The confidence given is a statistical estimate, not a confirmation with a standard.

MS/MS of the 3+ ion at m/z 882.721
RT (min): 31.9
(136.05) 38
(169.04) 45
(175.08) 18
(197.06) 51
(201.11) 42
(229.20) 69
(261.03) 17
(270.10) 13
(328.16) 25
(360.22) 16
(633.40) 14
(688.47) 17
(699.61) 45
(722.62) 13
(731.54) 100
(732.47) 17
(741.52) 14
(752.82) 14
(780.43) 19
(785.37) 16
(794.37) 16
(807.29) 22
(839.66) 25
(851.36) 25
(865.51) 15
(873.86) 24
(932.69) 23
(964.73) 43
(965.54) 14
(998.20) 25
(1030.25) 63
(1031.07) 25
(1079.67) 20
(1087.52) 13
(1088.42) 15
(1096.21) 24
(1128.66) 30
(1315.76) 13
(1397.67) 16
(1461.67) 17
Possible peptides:
* VEYPVMYSTDPENGHM[Oxidation]FNCIQR, probability 90%
Modified residues: oxidation on M16; Theoretical neutral mass: 2645.1349 Da; Protein: Glutathione S-transferase 3, mitochondrial (Mgst3, Q9CPU4); Protein positions: 38-59; Protein's organism: Mus musculus; Precursor neutral mass: 2645.141 Da
Identified fragments:
(136.05) 38 <imm Y>
(169.04) 45 <?>
(175.08) 18 <y1>
(197.06) 51 <?>
(201.11) 42 <a2>
(229.20) 69 <b2>
(261.03) 17 <?>
(270.10) 13 <?>
(328.16) 25 <?>
(360.22) 16 <b6^2+>
(633.40) 14 <y5>
(688.47) 17 <?>
(699.61) 45 <?>
(722.62) 13 <y12-H2O^2+>
(731.54) 100 <y12^2+>
(732.47) 17 <?>
(741.52) 14 <?>
(752.82) 14 <?>
(780.43) 19 <y6>
(785.37) 16 <?>
(794.37) 16 <?>
(807.29) 22 <?>
(839.66) 25 <y14^2+>
(851.36) 25 <b15-H2O^2+>
(865.51) 15 <?>
(873.86) 24 <y15-H2O^2+>
(932.69) 23 <?>
(964.73) 43 <y16^2+>
(965.54) 14 <?>
(998.20) 25 <?>
(1030.25) 63 <y17^2+>
(1031.07) 25 <?>
(1079.67) 20 <y18^2+>
(1087.52) 13 <?>
(1088.42) 15 <?>
(1096.21) 24 <?>
(1128.66) 30 <?>
(1315.76) 13 <?>
(1397.67) 16 <?>
(1461.67) 17 <y12>

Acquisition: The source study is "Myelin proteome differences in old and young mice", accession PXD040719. Sample species: Mus musculus. Conditions of this sample: strain: C57BL/6J; material: sciatic nerve myelin fraction (pooled nerves); extract: myelin isolated by sucrose gradient ultracentrifugation. Proteolysis was carried out with trypsin. Spectra were recorded on Orbitrap Fusion Lumos using HCD fragmentation. The fragment scans are low resolution (about ±0.5 m/z).